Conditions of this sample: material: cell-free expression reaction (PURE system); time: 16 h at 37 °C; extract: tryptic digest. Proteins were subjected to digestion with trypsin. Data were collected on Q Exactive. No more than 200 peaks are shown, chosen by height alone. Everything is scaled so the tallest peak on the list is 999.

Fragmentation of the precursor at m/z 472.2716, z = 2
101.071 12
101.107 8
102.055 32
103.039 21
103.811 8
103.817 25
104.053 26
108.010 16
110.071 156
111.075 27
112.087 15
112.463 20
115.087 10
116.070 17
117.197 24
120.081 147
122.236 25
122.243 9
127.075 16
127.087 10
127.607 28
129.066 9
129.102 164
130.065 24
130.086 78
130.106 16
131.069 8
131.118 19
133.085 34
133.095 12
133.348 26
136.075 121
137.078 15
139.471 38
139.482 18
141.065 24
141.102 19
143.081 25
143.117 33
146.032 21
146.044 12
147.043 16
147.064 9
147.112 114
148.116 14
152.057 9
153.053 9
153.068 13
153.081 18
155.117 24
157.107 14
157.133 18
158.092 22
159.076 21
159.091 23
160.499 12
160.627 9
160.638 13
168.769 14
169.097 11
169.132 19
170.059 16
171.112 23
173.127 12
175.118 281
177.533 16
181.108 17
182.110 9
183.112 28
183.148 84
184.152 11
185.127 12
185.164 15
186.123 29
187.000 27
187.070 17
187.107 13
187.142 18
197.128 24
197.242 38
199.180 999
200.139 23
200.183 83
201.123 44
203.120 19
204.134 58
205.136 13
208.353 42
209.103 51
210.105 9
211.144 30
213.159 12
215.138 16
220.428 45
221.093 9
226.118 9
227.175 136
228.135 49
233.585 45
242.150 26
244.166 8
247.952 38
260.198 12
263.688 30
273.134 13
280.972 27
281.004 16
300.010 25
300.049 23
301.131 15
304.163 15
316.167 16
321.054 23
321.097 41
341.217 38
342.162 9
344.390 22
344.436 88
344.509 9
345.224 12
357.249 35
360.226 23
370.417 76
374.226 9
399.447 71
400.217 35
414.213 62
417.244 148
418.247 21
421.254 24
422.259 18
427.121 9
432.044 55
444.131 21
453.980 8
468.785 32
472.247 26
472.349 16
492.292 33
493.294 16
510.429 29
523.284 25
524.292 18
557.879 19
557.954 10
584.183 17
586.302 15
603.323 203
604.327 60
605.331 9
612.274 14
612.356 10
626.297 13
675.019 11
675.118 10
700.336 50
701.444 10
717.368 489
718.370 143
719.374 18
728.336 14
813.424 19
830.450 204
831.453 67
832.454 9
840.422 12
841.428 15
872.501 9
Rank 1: IINWLER
Confidence in the match: 99%
Runners-up: nothing close
Modified residues: none
Formula: C44H70N12O11
Calculated mass: 942.5287 Da
Error: -0.1 ppm
Cleavages seen: 6 of 6
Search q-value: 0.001
Protein: DNA polymerase (2, P03680)
Residues: 70-76
Observed mass: 942.529 Da
Termini: one end was not made by the enzyme
Peak assignments: 199.180 is a2, 717.368 is y5, 175.118 is y1, 830.450 is y6, 603.323 is y4, 417.244 is y3, 718.370 is y5 M+1, 227.175 is b2, 200.183 is a2 M+1, 831.453 is y6 M+1, 414.213 is internal INW, 604.327 is y4 M+1, 700.336 is y5-NH3, 228.135 is internal IN, 341.217 is b3, 400.217 is y3-NH3, 102.055 is imm. E, 200.139 is internal IN-CO, 159.091 is imm. W, 158.092 is y1-NH3, 418.247 is y3 M+1, 813.424 is y6-NH3, 719.374 is y5 M+2, 304.163 is y2, 586.302 is y4-NH3, 112.087 is imm. R-NH3, 301.131 is internal NW, 157.107 is y1-H2O, 273.134 is internal NW-CO, 605.331 is y4 M+2, 832.454 is y6 M+2